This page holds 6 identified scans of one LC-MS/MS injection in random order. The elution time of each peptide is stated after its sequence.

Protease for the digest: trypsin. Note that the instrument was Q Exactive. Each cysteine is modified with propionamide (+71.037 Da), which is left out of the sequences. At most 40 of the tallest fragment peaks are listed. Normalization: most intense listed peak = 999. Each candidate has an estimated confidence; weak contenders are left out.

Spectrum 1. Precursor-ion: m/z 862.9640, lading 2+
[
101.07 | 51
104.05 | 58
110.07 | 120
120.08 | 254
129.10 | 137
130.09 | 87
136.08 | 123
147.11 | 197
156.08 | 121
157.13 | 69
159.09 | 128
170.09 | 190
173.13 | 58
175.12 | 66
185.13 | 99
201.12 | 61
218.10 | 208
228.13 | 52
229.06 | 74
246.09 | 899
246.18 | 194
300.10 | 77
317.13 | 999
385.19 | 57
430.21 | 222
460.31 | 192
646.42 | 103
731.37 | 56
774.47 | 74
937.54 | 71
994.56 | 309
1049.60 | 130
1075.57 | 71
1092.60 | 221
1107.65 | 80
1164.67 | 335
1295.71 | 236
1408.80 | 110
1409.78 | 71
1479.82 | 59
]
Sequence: NMALMGLGYQSVTLVK (90%)
Identified fragments: 147.11: y1, 246.18: y2, 460.31: y4, 646.42: y6, 774.47: y7, 937.54: y8, 994.56: y9, 1107.65: y10, 1164.67: y11, 1295.71: y12, 1408.80: y13, 1479.82: y14, 246.09: b2, 317.13: b3, 430.21: b4, 129.10: y1-H2O, 130.09: y1-NH3, 229.06: b2-NH3, 300.10: b3-NH3, 218.10: a2, 157.13: internal AL-CO, 173.13: internal VT-CO, 185.13: internal AL, 201.12: internal VT, 228.13: internal GLG, 101.07: Q immonium, 104.05: M immonium, 136.08: Y immonium
RT: 47.9 min

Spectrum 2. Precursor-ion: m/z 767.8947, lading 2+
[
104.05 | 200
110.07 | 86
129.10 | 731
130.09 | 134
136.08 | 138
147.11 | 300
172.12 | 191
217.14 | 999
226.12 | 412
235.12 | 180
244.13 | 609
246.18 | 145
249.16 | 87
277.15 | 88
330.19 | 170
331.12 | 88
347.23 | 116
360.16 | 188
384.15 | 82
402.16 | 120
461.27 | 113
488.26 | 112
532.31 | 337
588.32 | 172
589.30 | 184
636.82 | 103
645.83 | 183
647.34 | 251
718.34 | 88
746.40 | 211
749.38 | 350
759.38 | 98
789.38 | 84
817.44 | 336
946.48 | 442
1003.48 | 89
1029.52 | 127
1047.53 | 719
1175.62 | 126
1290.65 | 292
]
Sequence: MIDKTEAVDANTVK (99%)
Identified fragments: 147.11: y1, 246.18: y2, 347.23: y3, 461.27: y4, 532.31: y5, 647.34: y6, 746.40: y7, 817.44: y8, 946.48: y9, 1047.53: y10, 1175.62: y11, 588.32: y11²⁺, 1290.65: y12, 645.83: y12²⁺, 360.16: b3, 488.26: b4, 589.30: b5, 718.34: b6, 789.38: b7, 1003.48: b9, 129.10: y1-H2O, 130.09: y1-NH3, 1029.52: y10-H2O, 217.14: a2, 759.38: precursor-NH3²⁺, 244.13: internal DK, 402.16: internal DANT, 104.05: M immonium
RT: 20.1 min

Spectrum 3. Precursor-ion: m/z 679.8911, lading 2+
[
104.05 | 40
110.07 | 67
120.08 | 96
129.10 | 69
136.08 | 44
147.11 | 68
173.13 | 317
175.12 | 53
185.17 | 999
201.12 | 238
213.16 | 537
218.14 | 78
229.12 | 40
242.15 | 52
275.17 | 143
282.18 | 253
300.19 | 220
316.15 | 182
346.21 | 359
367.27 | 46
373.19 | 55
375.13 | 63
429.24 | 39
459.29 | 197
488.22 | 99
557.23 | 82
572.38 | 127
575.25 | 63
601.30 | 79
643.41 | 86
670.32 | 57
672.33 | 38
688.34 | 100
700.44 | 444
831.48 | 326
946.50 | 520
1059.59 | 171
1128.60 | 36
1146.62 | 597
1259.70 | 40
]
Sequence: VLSLDMGALIAGAK (99%)
Identified fragments: 147.11: y1, 275.17: y3, 346.21: y4, 459.29: y5, 572.38: y6, 643.41: y7, 700.44: y8, 831.48: y9, 946.50: y10, 1059.59: y11, 1146.62: y12, 1259.70: y13, 213.16: b2, 300.19: b3, 129.10: y1-H2O, 201.12: y2-NH3, 1128.60: y12-H2O, 282.18: b3-H2O, 185.17: a2, 229.12: internal LD, 242.15: internal GAL, 316.15: internal SLD, 373.19: internal MGAL, 375.13: internal DMGA, 429.24: internal LSLD, 104.05: M immonium
RT: 50.1 min

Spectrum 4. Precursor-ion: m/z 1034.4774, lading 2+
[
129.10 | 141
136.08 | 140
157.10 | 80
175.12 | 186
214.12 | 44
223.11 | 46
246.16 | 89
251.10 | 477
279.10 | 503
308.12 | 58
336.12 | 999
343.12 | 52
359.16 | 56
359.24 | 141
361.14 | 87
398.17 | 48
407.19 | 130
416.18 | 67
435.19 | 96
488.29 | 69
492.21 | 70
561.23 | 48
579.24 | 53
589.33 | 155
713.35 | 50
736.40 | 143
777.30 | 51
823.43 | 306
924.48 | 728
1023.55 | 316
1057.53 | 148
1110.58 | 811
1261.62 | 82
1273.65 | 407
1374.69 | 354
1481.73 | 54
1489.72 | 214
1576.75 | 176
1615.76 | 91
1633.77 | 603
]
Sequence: DYGVGSDTYSVTSFTELAR (99%)
Identified fragments: 175.12: y1, 246.16: y2, 359.24: y3, 488.29: y4, 589.33: y5, 736.40: y6, 823.43: y7, 924.48: y8, 1023.55: y9, 1110.58: y10, 1273.65: y11, 1374.69: y12, 1489.72: y13, 1576.75: y14, 1633.77: y15, 279.10: b2, 336.12: b3, 435.19: b4, 492.21: b5, 579.24: b6, 1615.76: y15-H2O, 561.23: b6-H2O, 777.30: b8-H2O, 251.10: a2, 308.12: a3, 407.19: a4, 129.10: internal GV-CO, 157.10: internal GV, 214.12: internal GVG, 359.16: internal VGSD, 361.14: internal GSDT, 136.08: Y immonium
RT: 46.7 min

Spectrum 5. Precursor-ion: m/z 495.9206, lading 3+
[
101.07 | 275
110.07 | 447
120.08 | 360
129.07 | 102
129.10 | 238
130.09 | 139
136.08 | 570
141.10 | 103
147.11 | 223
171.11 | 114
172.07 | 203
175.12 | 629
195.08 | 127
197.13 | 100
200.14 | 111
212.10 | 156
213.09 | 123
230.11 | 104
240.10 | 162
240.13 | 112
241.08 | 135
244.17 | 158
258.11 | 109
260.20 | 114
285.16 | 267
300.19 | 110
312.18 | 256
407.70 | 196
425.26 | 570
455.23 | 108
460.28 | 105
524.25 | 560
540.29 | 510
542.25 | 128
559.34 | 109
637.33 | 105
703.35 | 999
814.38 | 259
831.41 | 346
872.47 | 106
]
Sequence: QELGNLQYDLHR (99%)
Identified fragments: 175.12: y1, 312.18: y2, 425.26: y3, 540.29: y4, 703.35: y5, 831.41: y6, 258.11: b2, 814.38: y6-NH3, 407.70: y6-NH3²⁺, 240.10: b2-H2O, 241.08: b2-NH3, 524.25: b5-H2O, 637.33: b6-H2O, 101.07: a1, 230.11: a2, 171.11: internal LG, 172.07: internal GN, 285.16: internal LGN, 110.07: H immonium, 136.08: Y immonium
RT: 29.4 min

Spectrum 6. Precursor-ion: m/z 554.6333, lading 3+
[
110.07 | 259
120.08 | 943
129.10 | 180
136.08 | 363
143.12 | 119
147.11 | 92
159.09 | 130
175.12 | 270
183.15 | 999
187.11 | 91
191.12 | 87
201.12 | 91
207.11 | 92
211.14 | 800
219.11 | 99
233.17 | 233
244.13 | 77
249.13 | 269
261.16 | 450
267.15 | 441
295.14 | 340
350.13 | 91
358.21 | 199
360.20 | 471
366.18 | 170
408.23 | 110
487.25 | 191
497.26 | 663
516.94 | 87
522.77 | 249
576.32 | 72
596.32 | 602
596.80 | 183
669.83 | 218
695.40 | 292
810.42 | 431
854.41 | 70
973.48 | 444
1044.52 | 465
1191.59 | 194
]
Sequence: IPLFFAYDVVHGQR (99%)
Identified fragments: 175.12: y1, 360.20: y3, 497.26: y4, 249.13: y4²⁺, 695.40: y6, 810.42: y7, 973.48: y8, 487.25: y8²⁺, 1044.52: y9, 522.77: y9²⁺, 1191.59: y10, 669.83: y11²⁺, 516.94: y13³⁺, 211.14: b2, 183.15: a2, 191.12: internal FA-CO, 219.11: internal FA, 233.17: internal LF-CO, 261.16: internal LF, 267.15: internal FF-CO, 295.14: internal FF, 350.13: internal AYD, 358.21: internal PLF, 366.18: internal FFA, 408.23: internal LFF, 576.32: internal PLFFA, 110.07: H immonium, 120.08: F immonium, 136.08: Y immonium
RT: 48.5 min